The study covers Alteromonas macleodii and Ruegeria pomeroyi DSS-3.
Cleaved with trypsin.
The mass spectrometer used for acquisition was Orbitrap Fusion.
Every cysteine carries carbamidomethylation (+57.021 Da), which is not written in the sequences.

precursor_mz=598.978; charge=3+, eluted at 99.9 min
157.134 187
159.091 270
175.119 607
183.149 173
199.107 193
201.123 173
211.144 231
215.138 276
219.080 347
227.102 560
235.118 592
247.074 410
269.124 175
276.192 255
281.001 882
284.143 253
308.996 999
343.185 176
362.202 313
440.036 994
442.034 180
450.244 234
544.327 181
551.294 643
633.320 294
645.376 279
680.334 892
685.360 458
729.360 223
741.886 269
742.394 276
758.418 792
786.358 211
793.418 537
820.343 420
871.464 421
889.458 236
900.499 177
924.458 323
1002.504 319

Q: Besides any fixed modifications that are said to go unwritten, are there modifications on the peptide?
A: Negative.

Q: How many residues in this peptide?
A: Residues: 15.

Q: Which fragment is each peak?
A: 175.12 y1, 235.12 b2, 450.24 y3, 544.33 b5, 551.29 y4, 645.38 b6, 680.33 y5, 793.42 y6, 871.46 b8, 924.46 y7, 1002.50 b9

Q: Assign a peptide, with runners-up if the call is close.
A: PHPLVTPEMIETFQR
Confidence in the match: 99%

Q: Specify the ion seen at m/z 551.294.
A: m/z 551.294 is labelled y4, which refers to the last 4 residues (TFQR), charge 1+.

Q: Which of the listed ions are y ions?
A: y1, y3, y4, y5, y6 and y7.

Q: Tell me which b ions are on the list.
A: b2, b5, b6, b8 and b9.

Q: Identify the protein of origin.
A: Phytanoyl-CoA dioxygenase family protein (SPOA0449, Q5LLM2, Ruegeria pomeroyi), residues 2 to 16.